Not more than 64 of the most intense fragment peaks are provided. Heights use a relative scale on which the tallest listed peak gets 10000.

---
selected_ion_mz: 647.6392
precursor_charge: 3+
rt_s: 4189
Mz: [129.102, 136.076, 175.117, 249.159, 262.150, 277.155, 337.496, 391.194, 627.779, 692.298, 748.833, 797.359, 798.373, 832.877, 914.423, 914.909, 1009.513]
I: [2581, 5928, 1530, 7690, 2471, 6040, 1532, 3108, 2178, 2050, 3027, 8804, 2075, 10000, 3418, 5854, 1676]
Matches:
- IYAPLEAERDYNDESR	0.99
Formula: C83H125N23O31
Intensity explained: 80%
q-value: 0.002
Stretches of unproven order: A7-D13
Fragment matches:
- 136.076: imm Y
- 175.117: y1
- 249.159: a2
- 262.150: y2
- 277.155: b2
- 391.194: y3
- 627.779: y10^2
- 692.298: y11^2
- 748.833: y12^2
- 797.359: y13^2
- 832.877: y14^2
- 914.423: y15^2

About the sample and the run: Experimental condition: organism: Nicotiana benthamiana. Proteins were cut into peptides with trypsin. The fragmentation method was HCD, and the measurements were made on Orbitrap Exploris 480.